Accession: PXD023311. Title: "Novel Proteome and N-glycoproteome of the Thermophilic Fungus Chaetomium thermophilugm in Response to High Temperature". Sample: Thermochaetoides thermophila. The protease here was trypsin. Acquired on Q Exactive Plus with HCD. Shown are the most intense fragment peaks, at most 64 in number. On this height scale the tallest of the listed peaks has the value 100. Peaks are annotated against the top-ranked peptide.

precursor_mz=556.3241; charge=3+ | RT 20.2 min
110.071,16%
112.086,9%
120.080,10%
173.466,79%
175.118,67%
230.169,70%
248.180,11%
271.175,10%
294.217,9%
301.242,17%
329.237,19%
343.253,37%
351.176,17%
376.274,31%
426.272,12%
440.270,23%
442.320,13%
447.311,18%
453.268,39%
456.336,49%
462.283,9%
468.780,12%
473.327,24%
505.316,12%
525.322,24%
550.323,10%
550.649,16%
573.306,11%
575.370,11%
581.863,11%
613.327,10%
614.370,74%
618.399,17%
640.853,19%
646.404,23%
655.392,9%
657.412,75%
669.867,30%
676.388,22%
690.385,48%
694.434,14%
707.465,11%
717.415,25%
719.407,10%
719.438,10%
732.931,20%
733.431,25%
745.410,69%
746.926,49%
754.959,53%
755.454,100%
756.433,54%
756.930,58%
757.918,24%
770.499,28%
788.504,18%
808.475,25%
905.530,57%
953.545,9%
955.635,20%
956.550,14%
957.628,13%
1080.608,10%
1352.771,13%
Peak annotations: {"175.118": "y1 +R", "613.327": "y11++", "669.867": "y12++ +L", "329.237": "b1 +[+229.1629]-V", "442.320": "b2 +L", "614.370": "b4 +DG", "745.410": "b5 +M", "640.853": "b10++", "690.385": "b11++ +V", "746.926": "b12++ +L", "271.175": "y2-NH3", "694.434": "y6-NH3", "808.475": "y7-NH3", "905.530": "y8-NH3", "453.268": "y8-NH3++", "301.242": "a1", "717.415": "a5", "550.323": "prec-H2O+++", "550.649": "prec-NH3+++", "112.086": "R-NH3 immonium", "230.169": "tag ion"}
Interpretation: [+229.1629]-VLDGMPNRPAVLR
Confidence: 99%
PTMs: a TMT 6/10/11-plex tag on the N-terminus | Chemical formula: C70[13C]4H128N21[15N]O19S | Matched intensity: 39% | Cleavages seen: 7 of 12 | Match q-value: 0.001 | Organism: Chaetomium thermophilum | Precursor neutral mass: 1665.950 Da | Order taken from the database: D3-G4, P6-A10